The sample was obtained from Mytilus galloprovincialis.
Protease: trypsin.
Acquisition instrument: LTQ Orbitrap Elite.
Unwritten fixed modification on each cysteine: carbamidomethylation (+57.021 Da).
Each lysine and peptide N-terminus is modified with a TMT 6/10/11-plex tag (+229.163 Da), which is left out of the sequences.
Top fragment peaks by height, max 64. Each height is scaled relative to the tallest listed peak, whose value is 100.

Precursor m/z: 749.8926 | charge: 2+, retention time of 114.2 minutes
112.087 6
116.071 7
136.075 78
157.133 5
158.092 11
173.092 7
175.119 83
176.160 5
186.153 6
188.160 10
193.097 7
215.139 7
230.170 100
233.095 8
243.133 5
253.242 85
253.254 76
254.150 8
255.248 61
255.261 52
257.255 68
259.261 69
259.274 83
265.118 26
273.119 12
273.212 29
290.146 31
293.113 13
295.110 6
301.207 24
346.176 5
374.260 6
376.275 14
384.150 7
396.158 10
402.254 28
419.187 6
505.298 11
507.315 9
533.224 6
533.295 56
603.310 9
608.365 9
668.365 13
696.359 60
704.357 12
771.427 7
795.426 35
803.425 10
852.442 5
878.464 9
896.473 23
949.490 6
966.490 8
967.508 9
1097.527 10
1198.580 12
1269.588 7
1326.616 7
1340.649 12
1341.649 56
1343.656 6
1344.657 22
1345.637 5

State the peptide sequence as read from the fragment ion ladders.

For the precursor at m/z 749.8926 in charge state 2+, the neutral mass is 1497.771 Da.

y ladder, read from the C-terminal end, beginning with water plus a proton (19.018):
y1 175.119: +156.101 = R
y2 290.146: +115.027 = D
y3 419.187: +129.041 = E
y5 603.310: +184.123 = a mass that would fit A + L/I
y6 704.357: +101.047 = T
y7 803.425: +99.068 = V
y8 966.490: +163.065 = Y
y9 1097.527: +131.037 = M
y10 1198.580: +101.053 = T
Last y ion to MH+: 300.20 = A with the terminal +229.16

From the N-terminus, the b series, with one proton (1.007) as its origin:
b1 301.207: +300.200 = A with the terminal +229.16
b2 402.254: +101.047 = T
b3 533.295: +131.041 = M
b4 696.359: +163.064 = Y
b5 795.426: +99.067 = V
b6 896.473: +101.047 = T
b7 967.508: +71.035 = A

b 967.508 plus y 419.187 differs from the neutral mass plus two protons by 113.09 = L/I

Match = ATMYVTAIEDR, mass (calc.) = 1497.770 Da. Telling L from I takes more than these masses.

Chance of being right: 99%
Identified fragments: 112.087 [R-NH3 immonium], 136.075 [Y immonium], 158.092 [y1-NH3], 175.119 [y1], 230.170 [tag ion], 273.119 [y2-NH3], 273.212 [a1], 290.146 [y2], 301.207 [b1], 374.260 [a2], 396.158 [internal-TMY], 402.254 [b2], 419.187 [y3], 505.298 [a3], 533.295 [b3], 603.310 [y5], 668.365 [a4], 696.359 [b4], 704.357 [y6], 795.426 [b5], 803.425 [y7], 878.464 [b6-H2O], 896.473 [b6], 966.490 [y8], 967.508 [b7], 1097.527 [y9], 1198.580 [y10]